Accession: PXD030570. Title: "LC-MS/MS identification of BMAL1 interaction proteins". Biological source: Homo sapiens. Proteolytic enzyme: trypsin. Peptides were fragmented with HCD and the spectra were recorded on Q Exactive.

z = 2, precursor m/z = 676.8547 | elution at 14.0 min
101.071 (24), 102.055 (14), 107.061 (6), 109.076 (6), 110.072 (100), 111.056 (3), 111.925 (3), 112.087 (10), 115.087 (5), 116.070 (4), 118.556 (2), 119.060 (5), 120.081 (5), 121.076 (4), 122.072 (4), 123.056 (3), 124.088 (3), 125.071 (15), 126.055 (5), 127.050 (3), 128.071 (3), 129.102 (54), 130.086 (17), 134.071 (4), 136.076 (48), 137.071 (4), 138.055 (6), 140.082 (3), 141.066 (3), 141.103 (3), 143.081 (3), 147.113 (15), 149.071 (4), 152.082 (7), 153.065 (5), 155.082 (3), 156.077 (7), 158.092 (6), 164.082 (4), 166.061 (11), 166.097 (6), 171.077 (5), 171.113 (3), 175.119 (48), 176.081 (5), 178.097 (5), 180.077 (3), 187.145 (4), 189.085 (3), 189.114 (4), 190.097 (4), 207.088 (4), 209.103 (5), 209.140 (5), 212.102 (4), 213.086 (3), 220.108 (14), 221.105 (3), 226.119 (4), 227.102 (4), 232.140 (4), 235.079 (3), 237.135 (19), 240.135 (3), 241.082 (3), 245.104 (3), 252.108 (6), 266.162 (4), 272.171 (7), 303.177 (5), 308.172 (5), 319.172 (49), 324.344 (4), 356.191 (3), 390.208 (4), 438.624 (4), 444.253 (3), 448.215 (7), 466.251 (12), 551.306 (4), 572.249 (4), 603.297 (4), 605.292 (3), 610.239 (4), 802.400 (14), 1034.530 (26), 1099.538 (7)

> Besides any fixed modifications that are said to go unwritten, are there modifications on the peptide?
No, none.

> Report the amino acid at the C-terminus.
R (arginine).

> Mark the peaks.
175.119 y1 +R, 232.140 y2 +G, 319.172 y3 +S, 802.400 y8, 237.135 b2 +VH, 308.172 b3 +A, 551.306 b5 +SR, 1034.530 b10, 158.092 y1-NH3, 1099.538 y11-NH3, 209.140 a2, 110.072 imm H, 112.087 imm R-NH3

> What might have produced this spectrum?
VHASRPASLDSGR
P(correct): 98%

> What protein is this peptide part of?
Girdin (CCDC88A, Q3V6T2), residues 1580 to 1592.

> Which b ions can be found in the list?
b2, b3, b5 and b10.